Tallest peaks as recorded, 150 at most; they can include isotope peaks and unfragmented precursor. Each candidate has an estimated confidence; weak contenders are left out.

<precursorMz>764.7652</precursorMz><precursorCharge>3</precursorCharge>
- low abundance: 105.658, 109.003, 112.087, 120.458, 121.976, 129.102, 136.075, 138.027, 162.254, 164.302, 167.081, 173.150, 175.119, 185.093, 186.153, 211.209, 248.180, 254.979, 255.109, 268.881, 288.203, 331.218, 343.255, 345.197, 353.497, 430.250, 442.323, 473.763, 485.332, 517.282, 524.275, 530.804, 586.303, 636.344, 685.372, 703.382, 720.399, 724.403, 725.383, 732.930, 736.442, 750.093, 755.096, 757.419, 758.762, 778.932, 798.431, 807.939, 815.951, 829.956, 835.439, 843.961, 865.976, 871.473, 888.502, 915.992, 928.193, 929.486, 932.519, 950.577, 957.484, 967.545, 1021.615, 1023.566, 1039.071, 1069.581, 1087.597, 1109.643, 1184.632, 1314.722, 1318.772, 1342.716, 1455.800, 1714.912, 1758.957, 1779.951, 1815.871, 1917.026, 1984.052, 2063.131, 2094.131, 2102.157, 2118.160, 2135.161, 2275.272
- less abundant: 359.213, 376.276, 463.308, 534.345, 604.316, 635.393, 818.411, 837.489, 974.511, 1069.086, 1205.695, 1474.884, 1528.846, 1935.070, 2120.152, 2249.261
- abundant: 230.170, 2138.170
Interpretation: (tmt)-EASSVDRLPSALTTTASK(tmt)
ID confidence: confident
Mods: a TMT 6/10/11-plex tag on the N-terminus and a TMT 6/10/11-plex tag on K18 | Chemical formula: C92[13C]8H172N24[15N]2O34 | Share of listed intensity explained: 48% | Species: Canis lupus
What each peak is: 112.087: Imm-R-NH3, 167.081: internal-PS-H2O, 185.093: internal-PS, 230.170: whole tag, 331.218: a1+, 359.213: b1+, 376.276: y1+, 430.250: b2+, 463.308: y2+, 517.282: b3+, 534.345: y3+, 586.303: b4-H2O+, 604.316: b4+, 635.393: y4+, 636.344: b10++, 685.372: b5-H2O+, 703.382: b5+, 736.442: y5+, 758.762: prec-H2O+++, 778.932: b13++, 818.411: b6+, 837.489: y6+, 888.502: y15++, 950.577: y7+, 957.484: b7-NH3+, 967.545: y17++, 974.511: b7+, 1021.615: y8+, 1087.597: b8+, 1205.695: y10+, 1314.722: a11+, 1318.772: y11+, 1342.716: b11+, 1455.800: b12+, 1474.884: y12+, 1758.957: b15+, 1917.026: b17+

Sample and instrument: The sample originates from Canis lupus familiaris. The sample: strain: MDCK-II. Digestion of the proteins employed trypsin. Acquisition instrument: Orbitrap Fusion Lumos.